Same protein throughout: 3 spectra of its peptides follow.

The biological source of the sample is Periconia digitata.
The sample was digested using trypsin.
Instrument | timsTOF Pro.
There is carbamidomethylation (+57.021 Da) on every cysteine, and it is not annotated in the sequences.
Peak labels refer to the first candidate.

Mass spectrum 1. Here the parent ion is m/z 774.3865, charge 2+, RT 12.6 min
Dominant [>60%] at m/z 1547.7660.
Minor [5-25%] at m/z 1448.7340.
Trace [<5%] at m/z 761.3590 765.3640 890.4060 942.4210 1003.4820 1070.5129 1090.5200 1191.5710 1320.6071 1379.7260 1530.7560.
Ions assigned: 761.3590 is y6; 890.4060 is y7 +E; 1003.4820 is y8 +I; 1090.5200 is y9 +S; 1191.5710 is y10 +T; 1320.6071 is y11 +E; 1547.7660 is prec
Assignment: VKETSIEEEELNK (very high, 99%)

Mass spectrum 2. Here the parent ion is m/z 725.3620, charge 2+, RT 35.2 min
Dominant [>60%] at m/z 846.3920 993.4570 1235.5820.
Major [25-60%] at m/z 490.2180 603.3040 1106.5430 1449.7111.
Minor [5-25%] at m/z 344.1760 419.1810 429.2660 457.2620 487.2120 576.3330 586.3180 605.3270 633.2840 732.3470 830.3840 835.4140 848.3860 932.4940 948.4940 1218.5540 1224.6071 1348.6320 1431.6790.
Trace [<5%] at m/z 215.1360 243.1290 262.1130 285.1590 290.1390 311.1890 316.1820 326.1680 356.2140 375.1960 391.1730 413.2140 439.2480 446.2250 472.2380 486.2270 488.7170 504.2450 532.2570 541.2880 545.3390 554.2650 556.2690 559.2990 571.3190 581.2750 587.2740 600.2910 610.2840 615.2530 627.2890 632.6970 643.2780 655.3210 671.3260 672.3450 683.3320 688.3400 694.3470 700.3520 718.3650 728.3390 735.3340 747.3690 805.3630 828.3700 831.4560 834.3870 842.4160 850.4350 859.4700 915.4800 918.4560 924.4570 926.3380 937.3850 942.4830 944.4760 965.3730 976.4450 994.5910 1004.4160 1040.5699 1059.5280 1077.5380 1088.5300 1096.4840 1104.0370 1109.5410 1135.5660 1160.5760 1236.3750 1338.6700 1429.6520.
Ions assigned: 290.1390 is y2 +DR; 419.1810 is y3 +E; 490.2180 is y4 +A; 603.3040 is y5 +I; 732.3470 is y6 +E; 846.3920 is y7 +N; 993.4570 is y8 +F; 1106.5430 is y9 +L; 1235.5820 is y10 +E; 215.1360 is b2 +TL; 344.1760 is b3 +E; 457.2620 is b4 +L; 718.3650 is b6 +FN; 1160.5760 is b10; 828.3700 is y7-H2O; 976.4450 is y8-NH3; 488.7170 is y8-NH3++; 1088.5300 is y9-H2O; 1218.5540 is y10-NH3; 326.1680 is b3-H2O; 439.2480 is b4-H2O; 586.3180 is b5-H2O; 700.3520 is b6-H2O; 830.3840 is b7-NH3; 942.4830 is b8-H2O; 316.1820 is a3; 429.2660 is a4; 1449.7111 is prec; 356.2140 is int. LEL; 504.2450 is int. ELFN
Assignment: TLELFNEIAEDR (very high, 99%)

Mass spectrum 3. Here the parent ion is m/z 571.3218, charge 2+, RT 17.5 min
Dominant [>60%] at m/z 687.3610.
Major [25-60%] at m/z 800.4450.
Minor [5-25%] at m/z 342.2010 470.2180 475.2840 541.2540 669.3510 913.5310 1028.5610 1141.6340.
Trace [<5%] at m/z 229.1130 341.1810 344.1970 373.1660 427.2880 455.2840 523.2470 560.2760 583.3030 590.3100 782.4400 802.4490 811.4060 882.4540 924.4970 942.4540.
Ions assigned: 475.2840 is y4; 590.3100 is y5 +D; 687.3610 is y6 +P; 800.4450 is y7 +I; 913.5310 is y8 +I; 1028.5610 is y9 +D; 229.1130 is b2 +ID; 342.2010 is b3 +I; 455.2840 is b4 +I; 924.4970 is b8; 669.3510 is y6-H2O; 782.4400 is y7-H2O; 427.2880 is a4; 1141.6340 is prec; 341.1810 is int. PDK; 373.1660 is int. DKE; 470.2180 is int. PDKE; 541.2540 is int. PDKEA
Assignment: IDIIPDKEAK (very high, 99%)

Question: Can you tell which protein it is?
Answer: Histidine kinase/HSP90-like ATPase domain-containing protein (PDIGIT_LOCUS8746, A0A9W4XS87).

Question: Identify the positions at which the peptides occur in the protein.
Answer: IDIIPDKEAK (64-73), VKETSIEEEELNK (254-266), TLELFNEIAEDR (394-405).

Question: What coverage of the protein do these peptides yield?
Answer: Of the 702 residues in the protein, the peptides cover 35, or 5%.